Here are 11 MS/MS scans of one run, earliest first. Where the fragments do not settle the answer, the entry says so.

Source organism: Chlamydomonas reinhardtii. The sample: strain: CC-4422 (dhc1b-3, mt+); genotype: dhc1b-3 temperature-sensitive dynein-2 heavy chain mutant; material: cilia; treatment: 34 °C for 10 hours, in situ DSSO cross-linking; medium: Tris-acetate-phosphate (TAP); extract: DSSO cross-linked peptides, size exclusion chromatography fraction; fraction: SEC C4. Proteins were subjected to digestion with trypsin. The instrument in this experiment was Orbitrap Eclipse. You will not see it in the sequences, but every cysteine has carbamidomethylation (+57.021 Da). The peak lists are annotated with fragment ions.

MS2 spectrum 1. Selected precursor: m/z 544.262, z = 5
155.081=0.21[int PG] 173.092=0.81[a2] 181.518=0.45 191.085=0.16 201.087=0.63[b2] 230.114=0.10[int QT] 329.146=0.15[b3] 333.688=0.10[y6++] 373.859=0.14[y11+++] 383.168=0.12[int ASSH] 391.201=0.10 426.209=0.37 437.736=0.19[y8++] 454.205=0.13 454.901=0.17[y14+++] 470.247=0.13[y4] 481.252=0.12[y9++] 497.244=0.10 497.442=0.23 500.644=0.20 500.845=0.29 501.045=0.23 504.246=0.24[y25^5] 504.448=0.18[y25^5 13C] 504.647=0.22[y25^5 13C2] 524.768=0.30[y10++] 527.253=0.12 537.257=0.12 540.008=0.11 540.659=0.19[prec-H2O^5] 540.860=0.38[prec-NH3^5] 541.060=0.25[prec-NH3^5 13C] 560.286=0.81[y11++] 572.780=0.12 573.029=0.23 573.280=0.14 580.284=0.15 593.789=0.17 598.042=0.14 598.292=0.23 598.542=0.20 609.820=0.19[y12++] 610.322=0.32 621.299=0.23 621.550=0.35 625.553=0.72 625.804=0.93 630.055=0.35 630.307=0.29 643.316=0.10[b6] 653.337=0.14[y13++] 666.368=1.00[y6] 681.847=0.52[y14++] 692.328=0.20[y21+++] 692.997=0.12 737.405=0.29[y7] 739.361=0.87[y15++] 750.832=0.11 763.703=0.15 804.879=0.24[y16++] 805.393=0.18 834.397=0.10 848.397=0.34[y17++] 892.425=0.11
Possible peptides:
1) AEQTGRPGPQSMDGSVASSHAPVTHGR (prob. 99%)

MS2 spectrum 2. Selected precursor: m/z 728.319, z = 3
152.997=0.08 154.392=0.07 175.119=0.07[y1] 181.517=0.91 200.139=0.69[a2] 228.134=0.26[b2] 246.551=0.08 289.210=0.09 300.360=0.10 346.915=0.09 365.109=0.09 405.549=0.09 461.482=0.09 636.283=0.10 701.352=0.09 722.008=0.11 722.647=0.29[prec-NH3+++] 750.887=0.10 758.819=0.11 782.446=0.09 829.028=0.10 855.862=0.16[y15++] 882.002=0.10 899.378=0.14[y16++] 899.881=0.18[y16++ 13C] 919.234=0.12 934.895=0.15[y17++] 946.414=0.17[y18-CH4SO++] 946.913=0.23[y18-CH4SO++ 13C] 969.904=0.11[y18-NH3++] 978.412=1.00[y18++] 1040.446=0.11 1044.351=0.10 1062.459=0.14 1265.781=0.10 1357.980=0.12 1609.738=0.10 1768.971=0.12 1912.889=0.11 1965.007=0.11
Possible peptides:
1) NLSASGERNDGNAM[+15.9949]MSDEIR (prob. 50%)
2) NLSASGERNDGNAMM[+15.9949]SDEIR (prob. 40%)
Localization is not certain.

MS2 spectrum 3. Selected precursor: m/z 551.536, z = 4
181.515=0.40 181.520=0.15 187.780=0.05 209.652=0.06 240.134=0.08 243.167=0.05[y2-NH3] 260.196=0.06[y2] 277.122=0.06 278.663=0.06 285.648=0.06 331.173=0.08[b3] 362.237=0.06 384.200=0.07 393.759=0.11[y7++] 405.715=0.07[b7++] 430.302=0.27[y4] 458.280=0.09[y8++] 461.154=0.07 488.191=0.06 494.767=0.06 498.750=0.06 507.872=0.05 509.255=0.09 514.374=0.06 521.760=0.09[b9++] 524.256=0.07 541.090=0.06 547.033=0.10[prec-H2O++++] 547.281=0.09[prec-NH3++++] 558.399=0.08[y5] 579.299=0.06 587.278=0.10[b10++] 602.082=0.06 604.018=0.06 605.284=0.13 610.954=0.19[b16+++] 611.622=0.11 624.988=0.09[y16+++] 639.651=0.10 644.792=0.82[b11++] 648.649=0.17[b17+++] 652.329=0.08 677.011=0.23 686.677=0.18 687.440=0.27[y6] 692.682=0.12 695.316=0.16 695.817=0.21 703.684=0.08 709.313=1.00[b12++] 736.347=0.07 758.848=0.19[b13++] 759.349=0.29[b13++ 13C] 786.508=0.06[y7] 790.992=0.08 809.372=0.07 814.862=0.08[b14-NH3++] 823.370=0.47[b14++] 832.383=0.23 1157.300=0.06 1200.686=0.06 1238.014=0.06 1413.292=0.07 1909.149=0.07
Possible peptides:
1) SSRPPREMTMDEVEKGLIK (prob. 99%)

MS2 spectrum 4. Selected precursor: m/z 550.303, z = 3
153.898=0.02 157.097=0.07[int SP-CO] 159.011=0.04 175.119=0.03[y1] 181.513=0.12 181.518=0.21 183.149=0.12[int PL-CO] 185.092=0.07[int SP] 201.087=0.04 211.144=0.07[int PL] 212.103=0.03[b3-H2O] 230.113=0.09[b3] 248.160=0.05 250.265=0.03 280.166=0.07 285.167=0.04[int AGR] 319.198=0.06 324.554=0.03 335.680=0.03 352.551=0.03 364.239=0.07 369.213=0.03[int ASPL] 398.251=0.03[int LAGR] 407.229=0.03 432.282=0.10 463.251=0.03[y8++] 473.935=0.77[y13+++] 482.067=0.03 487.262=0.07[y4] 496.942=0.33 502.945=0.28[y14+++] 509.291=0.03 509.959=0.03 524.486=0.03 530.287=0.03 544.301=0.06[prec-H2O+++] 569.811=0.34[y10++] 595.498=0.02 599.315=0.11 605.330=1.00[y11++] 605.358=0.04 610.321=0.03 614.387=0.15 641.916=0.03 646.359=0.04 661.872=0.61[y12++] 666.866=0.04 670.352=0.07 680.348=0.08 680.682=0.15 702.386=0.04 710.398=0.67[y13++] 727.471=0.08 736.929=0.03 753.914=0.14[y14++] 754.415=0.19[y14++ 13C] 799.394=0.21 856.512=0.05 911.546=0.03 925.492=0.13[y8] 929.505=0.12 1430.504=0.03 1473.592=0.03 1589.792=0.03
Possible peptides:
1) AASPLAGRPPIMPNTR (prob. 99%)

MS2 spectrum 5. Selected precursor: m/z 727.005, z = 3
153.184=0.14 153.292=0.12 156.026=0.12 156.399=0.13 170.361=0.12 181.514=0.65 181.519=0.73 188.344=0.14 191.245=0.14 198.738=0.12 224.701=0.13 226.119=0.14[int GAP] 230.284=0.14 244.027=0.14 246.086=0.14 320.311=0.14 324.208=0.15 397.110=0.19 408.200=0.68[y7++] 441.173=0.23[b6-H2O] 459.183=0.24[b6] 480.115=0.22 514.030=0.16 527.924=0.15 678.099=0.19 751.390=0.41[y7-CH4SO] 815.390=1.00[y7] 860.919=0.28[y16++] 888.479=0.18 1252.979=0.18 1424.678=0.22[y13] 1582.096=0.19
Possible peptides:
1) SDGAGAPQAPQAGQQPPPAM[+15.9949]MR (prob. 30%)
2) SDGAGAPQAPQAGQQPPPAMM[+15.9949]R (prob. 30%)
3) other (prob. 40%)
Localization is not certain.

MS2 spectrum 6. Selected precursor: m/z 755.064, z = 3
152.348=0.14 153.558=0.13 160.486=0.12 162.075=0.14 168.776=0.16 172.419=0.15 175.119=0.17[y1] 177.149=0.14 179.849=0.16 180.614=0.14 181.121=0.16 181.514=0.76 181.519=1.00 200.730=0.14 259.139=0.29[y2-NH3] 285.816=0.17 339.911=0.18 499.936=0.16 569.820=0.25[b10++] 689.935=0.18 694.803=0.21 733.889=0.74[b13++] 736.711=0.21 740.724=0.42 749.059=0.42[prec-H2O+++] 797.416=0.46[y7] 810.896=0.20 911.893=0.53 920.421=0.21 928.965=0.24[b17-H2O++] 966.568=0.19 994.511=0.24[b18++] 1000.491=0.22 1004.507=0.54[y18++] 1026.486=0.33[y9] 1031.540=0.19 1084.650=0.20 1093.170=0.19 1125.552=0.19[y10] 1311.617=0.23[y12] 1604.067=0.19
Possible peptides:
1) VRGEQILRGEVNDSYGTITR (prob. 90%)

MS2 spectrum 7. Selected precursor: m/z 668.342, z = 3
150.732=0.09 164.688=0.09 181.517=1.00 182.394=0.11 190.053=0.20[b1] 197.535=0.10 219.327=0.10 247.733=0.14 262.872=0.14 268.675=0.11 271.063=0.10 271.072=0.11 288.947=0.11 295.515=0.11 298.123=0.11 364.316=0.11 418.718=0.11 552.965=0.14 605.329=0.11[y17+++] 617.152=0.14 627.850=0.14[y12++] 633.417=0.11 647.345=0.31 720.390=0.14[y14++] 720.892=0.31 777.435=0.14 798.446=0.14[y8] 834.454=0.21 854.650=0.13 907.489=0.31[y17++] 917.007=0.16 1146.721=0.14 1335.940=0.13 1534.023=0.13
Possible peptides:
1) [+42.0106]-M[+15.9949]FNIGQDGRKPTGGTLPR (prob. 60%)
2) other (prob. 40%)

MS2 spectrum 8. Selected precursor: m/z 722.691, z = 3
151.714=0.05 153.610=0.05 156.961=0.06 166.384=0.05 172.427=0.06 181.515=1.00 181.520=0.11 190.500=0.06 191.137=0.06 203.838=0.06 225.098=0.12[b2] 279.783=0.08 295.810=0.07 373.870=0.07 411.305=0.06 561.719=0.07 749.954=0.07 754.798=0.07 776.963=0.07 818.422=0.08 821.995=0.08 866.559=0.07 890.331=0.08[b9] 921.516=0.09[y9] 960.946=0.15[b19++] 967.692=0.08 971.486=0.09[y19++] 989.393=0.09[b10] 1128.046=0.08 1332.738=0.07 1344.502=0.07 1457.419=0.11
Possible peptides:
1) SHGSYGDDAVKQSFLTGLGAR (prob. 90%)

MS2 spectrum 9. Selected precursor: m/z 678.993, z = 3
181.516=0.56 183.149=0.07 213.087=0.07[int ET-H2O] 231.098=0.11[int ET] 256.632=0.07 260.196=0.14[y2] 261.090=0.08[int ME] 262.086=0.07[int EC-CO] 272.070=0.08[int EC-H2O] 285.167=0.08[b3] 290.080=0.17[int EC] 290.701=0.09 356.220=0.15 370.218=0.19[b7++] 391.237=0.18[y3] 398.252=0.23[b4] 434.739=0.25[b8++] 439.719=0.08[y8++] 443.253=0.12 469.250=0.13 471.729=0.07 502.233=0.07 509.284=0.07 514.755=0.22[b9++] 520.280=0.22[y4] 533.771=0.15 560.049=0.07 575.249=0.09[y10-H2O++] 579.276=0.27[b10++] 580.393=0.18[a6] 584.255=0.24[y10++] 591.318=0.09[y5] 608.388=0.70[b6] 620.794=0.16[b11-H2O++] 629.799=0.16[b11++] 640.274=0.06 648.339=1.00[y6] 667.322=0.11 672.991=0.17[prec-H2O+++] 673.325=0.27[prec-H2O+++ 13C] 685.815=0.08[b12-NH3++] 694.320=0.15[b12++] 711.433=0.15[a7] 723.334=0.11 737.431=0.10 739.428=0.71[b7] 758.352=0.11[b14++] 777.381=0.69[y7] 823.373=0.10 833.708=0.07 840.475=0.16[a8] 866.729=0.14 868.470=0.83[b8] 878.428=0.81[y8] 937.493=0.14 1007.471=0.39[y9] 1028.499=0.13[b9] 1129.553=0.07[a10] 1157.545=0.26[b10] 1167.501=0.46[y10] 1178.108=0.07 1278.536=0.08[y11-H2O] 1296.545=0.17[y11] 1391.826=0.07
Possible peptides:
1) AGRLPLMECETEGAEMLK (prob. 99%)

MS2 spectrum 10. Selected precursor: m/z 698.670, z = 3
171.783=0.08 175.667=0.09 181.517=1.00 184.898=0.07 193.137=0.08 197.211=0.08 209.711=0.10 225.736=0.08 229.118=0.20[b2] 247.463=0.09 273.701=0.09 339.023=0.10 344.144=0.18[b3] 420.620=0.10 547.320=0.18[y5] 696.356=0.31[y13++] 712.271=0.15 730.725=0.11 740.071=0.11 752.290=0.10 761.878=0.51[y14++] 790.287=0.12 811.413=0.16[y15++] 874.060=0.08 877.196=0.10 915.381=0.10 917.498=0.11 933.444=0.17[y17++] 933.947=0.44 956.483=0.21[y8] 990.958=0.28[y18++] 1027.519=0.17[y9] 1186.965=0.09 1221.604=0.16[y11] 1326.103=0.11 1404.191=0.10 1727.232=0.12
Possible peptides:
1) IDDEVMGLGHAFFDTASIR (prob. 99%)

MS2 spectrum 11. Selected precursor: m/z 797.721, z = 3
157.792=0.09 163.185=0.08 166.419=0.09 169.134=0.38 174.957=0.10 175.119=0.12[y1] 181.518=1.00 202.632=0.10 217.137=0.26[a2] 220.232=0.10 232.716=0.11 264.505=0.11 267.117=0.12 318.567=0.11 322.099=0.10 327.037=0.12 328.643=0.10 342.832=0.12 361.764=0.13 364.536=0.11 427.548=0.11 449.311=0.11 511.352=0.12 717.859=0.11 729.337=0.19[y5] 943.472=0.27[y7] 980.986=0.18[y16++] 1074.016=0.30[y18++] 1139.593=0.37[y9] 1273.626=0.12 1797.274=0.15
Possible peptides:
1) LMGEAWYSAKDPVTIEMFFR (prob. 90%)